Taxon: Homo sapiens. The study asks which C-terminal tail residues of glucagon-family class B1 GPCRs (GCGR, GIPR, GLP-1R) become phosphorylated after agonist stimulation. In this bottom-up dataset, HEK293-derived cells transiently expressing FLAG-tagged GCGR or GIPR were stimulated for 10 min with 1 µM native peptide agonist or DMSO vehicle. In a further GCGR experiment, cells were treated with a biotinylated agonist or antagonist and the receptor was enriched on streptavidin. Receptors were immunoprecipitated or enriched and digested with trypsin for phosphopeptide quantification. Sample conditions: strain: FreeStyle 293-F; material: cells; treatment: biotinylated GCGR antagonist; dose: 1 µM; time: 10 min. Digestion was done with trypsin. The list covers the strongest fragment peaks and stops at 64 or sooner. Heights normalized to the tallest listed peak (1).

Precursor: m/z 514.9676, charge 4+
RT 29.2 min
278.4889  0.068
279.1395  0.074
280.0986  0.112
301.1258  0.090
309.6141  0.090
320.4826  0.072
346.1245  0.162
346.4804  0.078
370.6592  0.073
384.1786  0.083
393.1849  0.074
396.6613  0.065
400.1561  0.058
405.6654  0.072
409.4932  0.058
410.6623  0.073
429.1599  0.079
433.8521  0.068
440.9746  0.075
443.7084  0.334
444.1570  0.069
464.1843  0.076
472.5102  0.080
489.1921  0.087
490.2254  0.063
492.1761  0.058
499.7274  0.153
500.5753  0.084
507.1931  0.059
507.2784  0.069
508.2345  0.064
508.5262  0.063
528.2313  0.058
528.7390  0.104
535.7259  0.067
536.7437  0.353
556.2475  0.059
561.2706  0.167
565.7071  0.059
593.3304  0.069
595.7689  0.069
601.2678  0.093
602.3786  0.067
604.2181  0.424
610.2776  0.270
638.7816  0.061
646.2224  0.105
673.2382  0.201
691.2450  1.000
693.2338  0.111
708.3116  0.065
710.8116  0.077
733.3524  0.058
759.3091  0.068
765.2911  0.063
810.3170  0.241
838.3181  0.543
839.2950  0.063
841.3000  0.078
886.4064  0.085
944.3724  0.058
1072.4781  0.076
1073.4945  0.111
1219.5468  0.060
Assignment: [+57.0215]-C[+57.0215]RDDSFFGETSHNYHK (leaning)
Measured neutral mass: 2055.841 Da
Marked peaks:
346.1245	b_5²⁺
384.1786	y_6-H2O²⁺
393.1849	y_6²⁺
410.6623	b_6-H2O²⁺
443.7084	y_7²⁺
489.1921	b_3
499.7274	y_8-NH3²⁺
508.2345	y_8²⁺
528.2313	y_9-NH3²⁺
536.7437	y_9²⁺
561.2706	y_4
601.2678	y_10-H2O²⁺
604.2181	b_4
610.2776	y_10²⁺
673.2382	b_5-H2O
691.2450	b_5
810.3170	a_6
838.3181	b_6
886.4064	y_7
1072.4781	y_9
1219.5468	y_10